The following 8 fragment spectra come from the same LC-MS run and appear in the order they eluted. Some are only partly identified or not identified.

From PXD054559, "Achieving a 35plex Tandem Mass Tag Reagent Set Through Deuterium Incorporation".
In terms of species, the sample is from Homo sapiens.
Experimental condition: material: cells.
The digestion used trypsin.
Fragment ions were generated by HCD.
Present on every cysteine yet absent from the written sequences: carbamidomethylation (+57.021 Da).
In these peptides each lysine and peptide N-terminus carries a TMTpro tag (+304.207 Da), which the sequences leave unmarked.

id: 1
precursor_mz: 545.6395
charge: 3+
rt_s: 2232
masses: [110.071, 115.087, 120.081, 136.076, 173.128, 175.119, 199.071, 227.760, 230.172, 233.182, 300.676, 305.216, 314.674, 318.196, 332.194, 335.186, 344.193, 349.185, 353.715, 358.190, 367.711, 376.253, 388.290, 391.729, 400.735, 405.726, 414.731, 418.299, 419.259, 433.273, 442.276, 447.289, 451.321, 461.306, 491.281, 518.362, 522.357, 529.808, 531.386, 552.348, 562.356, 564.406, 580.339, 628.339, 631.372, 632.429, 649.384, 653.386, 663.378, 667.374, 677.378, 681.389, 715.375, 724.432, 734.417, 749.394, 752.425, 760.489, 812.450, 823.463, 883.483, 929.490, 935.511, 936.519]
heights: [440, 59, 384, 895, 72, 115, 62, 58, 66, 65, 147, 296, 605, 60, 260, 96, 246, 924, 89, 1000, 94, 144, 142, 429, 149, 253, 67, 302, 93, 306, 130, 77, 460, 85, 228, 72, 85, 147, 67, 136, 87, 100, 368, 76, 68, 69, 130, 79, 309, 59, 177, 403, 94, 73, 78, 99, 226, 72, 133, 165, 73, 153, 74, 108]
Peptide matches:
  AGFTAAYS[Dehydrated]EK (confidence 50%)
  AGFTAAYSE[Dehydrated]K (confidence 40%)
Protein match: Cation-independent mannose-6-phosphate receptor (IGF2R, P11717); Measured neutral mass: 1633.897 Da
Labelled peaks (first sequence): 120.081: imm(F), 136.076: imm(Y), 305.216: intact tag, 376.253: b1, 433.273: b2, 451.321: y1, 552.348: a3, 562.356: y2-18, 580.339: b3, 631.372: y3-18, 649.384: y3, 663.378: b4-18, 681.389: b4, 724.432: a5, 734.417: b5-18, 752.425: b5, 812.450: y4, 823.463: b6, 883.483: y5, 936.519: y6-18

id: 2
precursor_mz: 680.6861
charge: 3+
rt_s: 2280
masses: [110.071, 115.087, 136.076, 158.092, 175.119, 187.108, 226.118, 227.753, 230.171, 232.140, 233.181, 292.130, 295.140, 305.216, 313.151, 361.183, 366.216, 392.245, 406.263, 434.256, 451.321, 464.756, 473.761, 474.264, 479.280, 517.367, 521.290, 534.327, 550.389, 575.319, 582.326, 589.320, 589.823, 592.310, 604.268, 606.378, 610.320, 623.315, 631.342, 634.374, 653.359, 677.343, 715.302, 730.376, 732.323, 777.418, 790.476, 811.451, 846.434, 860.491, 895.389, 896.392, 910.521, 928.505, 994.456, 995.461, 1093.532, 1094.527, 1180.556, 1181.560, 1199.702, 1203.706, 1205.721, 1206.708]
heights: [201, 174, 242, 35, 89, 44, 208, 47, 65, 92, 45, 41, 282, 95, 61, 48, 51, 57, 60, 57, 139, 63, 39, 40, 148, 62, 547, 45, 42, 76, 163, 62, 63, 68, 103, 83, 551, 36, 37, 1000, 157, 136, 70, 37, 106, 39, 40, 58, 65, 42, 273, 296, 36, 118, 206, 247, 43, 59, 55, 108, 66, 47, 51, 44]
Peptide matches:
  TDLPQSVVYQNEEGR selected as M+1 (confidence 99%)
Chemical formula: C81[13C]7H140N22[15N]2O31; Share of listed intensity explained: 59%; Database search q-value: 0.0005; Protein match: Centrosomal protein of 192 kDa (CEP192, Q8TEP8); Measured neutral mass: 2039.036 Da (M+1 peak)
Labelled peaks: 136.076: imm(Y), 158.092: y1-17, 175.119: y1, 187.108: internal SV, 226.118: internal PQ, 232.140: y2, 292.130: internal YQ, 295.140: internal PQS-18, 305.216: intact tag, 313.151: internal PQS, 361.183: y3, 406.263: b1, 521.290: b2, 604.268: y5, 606.378: a3, 634.374: b3, 715.302: y6-17, 732.323: y6, 895.389: y7, 896.392: y7 M+1, 928.505: b6-18, 994.456: y8, 995.461: y8 M+1, 1093.532: y9, 1094.527: y9 M+1, 1180.556: y10, 1181.560: y10 M+1

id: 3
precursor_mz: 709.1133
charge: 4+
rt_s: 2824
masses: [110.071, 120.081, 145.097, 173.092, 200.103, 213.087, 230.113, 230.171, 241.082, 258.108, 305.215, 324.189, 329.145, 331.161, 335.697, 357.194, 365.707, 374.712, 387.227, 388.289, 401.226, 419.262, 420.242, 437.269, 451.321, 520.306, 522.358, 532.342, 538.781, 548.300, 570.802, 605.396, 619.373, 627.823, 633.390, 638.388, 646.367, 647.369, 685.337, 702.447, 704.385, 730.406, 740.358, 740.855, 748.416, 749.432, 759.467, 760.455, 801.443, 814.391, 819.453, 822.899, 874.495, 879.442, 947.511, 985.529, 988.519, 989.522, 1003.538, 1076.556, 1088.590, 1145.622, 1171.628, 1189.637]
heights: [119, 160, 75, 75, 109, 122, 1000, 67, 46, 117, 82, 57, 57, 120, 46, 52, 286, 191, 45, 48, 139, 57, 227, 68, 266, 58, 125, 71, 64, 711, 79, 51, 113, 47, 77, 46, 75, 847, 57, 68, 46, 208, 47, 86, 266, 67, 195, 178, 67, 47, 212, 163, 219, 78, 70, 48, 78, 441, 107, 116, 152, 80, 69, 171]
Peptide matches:
  DQVTAQEIFQDNHEDGPT[Dehydrated]AK (confidence 90%)
Chemical formula: C110[13C]14H191N29[15N]4O42; Share of listed intensity explained: 71%; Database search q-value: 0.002; Protein match: X-ray repair cross-complementing protein 5 (XRCC5, P13010); Measured neutral mass: 2832.424 Da
Labelled peaks: 110.071: imm(H), 120.081: imm(F), 145.097: internal TA-28, 173.092: internal TA, 200.103: internal AQ, 230.113: internal QE-28, 258.108: internal QE, 305.215: intact tag, 329.145: internal AQE, 420.242: b1, 451.321: y1, 520.306: a2, 522.358: y2, 548.300: b2, 570.802: y8^2+, 605.396: y3, 619.373: a3, 627.823: y9^2+, 647.369: b3, 685.337: y10^2+, 702.447: y4, 730.406: b4-18, 740.358: y11-18^2+, 740.855: y11-17^2+, 748.416: b4, 759.467: y5, 801.443: b5-18, 814.391: y12-17^2+, 819.453: b5, 822.899: y12^2+, 874.495: y6, 879.442: y13^2+, 947.511: b6, 985.529: y7-18, 1003.538: y7, 1076.556: b7, 1171.628: b8-18, 1189.637: b8

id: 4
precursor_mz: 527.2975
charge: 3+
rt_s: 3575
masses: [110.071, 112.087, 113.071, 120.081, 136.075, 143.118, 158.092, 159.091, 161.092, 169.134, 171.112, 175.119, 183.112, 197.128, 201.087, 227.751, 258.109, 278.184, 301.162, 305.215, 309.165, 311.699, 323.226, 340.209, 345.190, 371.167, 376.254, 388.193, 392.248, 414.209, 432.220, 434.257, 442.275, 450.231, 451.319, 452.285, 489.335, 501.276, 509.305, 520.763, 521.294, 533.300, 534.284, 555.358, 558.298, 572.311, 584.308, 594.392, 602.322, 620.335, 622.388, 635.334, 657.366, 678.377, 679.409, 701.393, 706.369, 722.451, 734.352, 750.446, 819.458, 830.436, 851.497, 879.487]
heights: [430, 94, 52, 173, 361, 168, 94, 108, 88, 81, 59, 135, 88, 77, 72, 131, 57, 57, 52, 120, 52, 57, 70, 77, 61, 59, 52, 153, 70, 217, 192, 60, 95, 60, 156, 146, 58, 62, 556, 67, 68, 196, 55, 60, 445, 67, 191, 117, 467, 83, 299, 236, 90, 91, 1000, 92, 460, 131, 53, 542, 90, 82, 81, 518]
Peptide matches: unassigned
Measured neutral mass: 1578.871 Da

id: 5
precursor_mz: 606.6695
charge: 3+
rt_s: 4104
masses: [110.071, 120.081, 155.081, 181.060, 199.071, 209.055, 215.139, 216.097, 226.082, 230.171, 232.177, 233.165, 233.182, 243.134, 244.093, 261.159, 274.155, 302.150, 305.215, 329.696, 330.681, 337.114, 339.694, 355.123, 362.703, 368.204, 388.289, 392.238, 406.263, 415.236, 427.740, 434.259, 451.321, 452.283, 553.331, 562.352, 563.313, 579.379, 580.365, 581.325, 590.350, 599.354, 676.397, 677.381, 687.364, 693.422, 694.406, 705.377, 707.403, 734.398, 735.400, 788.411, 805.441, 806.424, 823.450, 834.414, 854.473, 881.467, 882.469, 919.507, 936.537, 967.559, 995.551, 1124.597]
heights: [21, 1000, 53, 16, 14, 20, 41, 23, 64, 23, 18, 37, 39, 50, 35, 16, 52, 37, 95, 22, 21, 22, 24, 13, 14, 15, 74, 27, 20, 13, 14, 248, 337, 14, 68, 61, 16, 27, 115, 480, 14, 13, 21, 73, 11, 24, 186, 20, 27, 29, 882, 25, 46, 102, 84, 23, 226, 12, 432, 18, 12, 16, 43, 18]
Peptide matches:
  EFPGFLENQ[Deamidated]K (confidence 75%)
  EFPGFLEN[Deamidated]QK (confidence 20%)
Protein match: Protein S100-A10 (S100A10, P60903); Measured neutral mass: 1816.987 Da
Labelled peaks (first sequence): 120.081: imm(F), 155.081: internal PG, 215.139: internal LE-28, 216.097: internal EN-28, 226.082: internal EN-18, 233.165: internal FL-28, 243.134: internal LE, 244.093: internal EN, 261.159: internal FL, 302.150: internal FPG, 305.215: intact tag, 406.263: a1, 415.236: internal PGFL, 434.259: b1, 451.321: y1, 553.331: a2, 562.352: y2-18, 563.313: b2-18, 580.365: y2, 581.325: b2, 676.397: y3-18, 677.381: y3-17, 694.406: y3, 707.403: a4, 735.400: b4, 805.441: y4-18, 806.424: y4-17, 823.450: y4, 854.473: a5, 882.469: b5, 919.507: y5-17, 936.537: y5, 967.559: a6, 995.551: b6, 1124.597: b7

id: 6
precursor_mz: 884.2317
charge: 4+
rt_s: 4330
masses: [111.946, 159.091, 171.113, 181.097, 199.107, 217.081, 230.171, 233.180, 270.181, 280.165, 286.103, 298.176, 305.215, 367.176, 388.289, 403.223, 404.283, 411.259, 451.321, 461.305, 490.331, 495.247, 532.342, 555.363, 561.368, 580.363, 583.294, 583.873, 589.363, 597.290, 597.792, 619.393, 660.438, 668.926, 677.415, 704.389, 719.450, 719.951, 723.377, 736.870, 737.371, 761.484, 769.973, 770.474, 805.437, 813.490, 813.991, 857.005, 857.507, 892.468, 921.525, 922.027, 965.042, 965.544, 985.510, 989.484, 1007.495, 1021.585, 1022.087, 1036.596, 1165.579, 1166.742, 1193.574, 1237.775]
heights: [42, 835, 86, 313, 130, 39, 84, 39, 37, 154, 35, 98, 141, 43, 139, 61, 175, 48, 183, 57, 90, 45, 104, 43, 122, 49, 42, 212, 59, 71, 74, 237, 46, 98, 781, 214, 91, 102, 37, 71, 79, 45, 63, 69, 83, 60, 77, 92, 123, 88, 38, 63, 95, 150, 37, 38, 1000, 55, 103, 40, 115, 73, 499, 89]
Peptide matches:
  VGAGDTSDWPTVLSESSTTVAGKPEK selected as M+2 (confidence 99%)
Chemical formula: C136[13C]21H254N32[15N]6O52; Share of listed intensity explained: 88%; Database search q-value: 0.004; Protein match: Spindlin interactor and repressor of chromatin-binding protein (SPINDOC, Q9BUA3); Measured neutral mass: 3532.898 Da (M+2 peak)
Labelled peaks: 159.091: imm(W), 171.113: internal VA, 181.097: internal PT-18, 199.107: internal PT, 217.081: internal DT, 280.165: internal PTV-18, 298.176: internal PTV, 305.215: intact tag, 404.283: b1, 411.259: internal PTVL, 451.321: y1, 461.305: b2, 490.331: internal GK, 532.342: b3, 555.363: y4^2+, 561.368: a4, 580.363: y2, 583.873: y5^2+, 589.363: b4, 619.393: y6^2+, 660.438: internal VAGK, 668.926: y7^2+, 677.415: y3, 704.389: b5, 719.450: y8^2+, 719.951: y8^2+ M+1, 769.973: y9^2+, 770.474: y9^2+ M+1, 805.437: b6, 813.490: y10^2+, 813.991: y10^2+ M+1, 857.005: y11^2+, 857.507: y11^2+ M+1, 892.468: b7, 921.525: y12^2+, 922.027: y12^2+ M+1, 965.042: y13^2+, 965.544: y13^2+ M+1, 989.484: b8-18, 1007.495: b8, 1021.585: y14^2+, 1022.087: y14^2+ M+1, 1165.579: a9, 1166.742: y5, 1193.574: b9, 1237.775: y6

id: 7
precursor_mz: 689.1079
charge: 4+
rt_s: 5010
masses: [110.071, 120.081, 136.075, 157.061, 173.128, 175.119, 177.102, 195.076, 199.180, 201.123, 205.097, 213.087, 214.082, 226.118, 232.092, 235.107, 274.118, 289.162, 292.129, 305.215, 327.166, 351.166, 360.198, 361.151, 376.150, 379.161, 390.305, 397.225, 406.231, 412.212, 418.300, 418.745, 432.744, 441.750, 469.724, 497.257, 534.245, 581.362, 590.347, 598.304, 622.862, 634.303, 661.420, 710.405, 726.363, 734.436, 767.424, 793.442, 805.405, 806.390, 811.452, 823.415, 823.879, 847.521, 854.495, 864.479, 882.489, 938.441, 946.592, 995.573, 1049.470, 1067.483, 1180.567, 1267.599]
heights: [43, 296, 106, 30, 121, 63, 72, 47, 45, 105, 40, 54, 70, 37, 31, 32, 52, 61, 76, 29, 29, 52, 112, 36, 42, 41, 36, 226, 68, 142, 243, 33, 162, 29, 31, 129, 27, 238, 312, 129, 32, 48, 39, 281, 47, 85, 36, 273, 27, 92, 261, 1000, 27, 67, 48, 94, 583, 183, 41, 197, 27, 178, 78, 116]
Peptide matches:
  LYETALLSSGFSLEDPQTHANR (confidence 99%)
Chemical formula: C115[13C]7H190N30[15N]2O40; Share of listed intensity explained: 81%; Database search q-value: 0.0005; Protein match: Heat shock protein HSP 90-alpha (HSP90AA1, P07900); Measured neutral mass: 2752.402 Da
Labelled peaks: 110.071: imm(H), 120.081: imm(F), 136.075: imm(Y), 173.128: internal LS-28, 175.119: y1, 177.102: internal GF-28, 201.123: internal LS, 205.097: internal GF, 213.087: internal DP, 214.082: internal SSG-18, 226.118: internal PQ, 232.092: internal SSG, 235.107: internal FS, 274.118: internal SGF-18, 289.162: y2, 292.129: internal SGF, 305.215: intact tag, 327.166: internal PQT, 360.198: y3, 379.161: internal SSGF, 390.305: a1, 412.212: y7^2+, 418.300: b1, 469.724: y8^2+, 497.257: y4, 534.245: y9^2+, 581.362: b2, 598.304: y5, 634.303: y11^2+, 710.405: b3, 726.363: y6, 793.442: b4-18, 805.405: y7-18, 806.390: y7-17, 811.452: b4, 823.415: y7, 854.495: a5, 864.479: b5-18, 882.489: b5, 938.441: y8, 995.573: b6, 1049.470: y9-18, 1067.483: y9, 1180.567: y10, 1267.599: y11

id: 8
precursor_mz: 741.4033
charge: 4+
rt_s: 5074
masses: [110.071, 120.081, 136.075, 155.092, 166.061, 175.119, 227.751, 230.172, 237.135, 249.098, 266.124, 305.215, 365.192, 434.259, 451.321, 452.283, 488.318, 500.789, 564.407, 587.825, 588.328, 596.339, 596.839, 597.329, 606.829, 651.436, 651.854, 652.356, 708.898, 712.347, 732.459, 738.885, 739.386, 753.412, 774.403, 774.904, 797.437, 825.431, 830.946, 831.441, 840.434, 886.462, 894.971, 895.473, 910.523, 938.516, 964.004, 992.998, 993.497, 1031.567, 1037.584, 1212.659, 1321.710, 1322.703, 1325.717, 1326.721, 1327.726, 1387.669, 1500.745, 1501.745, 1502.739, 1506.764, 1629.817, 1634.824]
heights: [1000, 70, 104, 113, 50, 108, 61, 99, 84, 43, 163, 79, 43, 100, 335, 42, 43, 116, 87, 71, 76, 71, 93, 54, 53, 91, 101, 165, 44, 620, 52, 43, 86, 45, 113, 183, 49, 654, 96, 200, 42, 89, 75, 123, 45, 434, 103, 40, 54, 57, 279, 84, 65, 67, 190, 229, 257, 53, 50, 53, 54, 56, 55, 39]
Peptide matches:
  EYDLIVHQLATYPDVNNSIK + a sodium ion in place of a proton (+21.982 Da) (site open) (confidence 90%)
Protein match: Vacuolar protein sorting-associated protein 26A (VPS26A, O75436); Measured neutral mass: 2961.584 Da
Labelled peaks: 110.071: imm(H), 136.075: imm(Y), 237.135: internal VH, 266.124: internal HQ, 305.215: intact tag, 365.192: internal VHQ, 434.259: b1, 451.321: y1, 564.407: y2, 587.825: b7^2+, 588.328: b7^2+ M+1, 606.829: y8^2+, 651.436: y3, 651.854: b8^2+, 712.347: b3, 738.885: y10^2+, 774.403: y11^2+, 774.904: y11^2+ M+1, 797.437: a4, 825.431: b4, 830.946: y12^2+, 886.462: y13-17^2+, 894.971: y13^2+, 895.473: y13^2+ M+1, 910.523: a5, 938.516: b5, 992.998: b14^2+, 993.497: b14^2+ M+1, 1037.584: b6, 1212.659: y8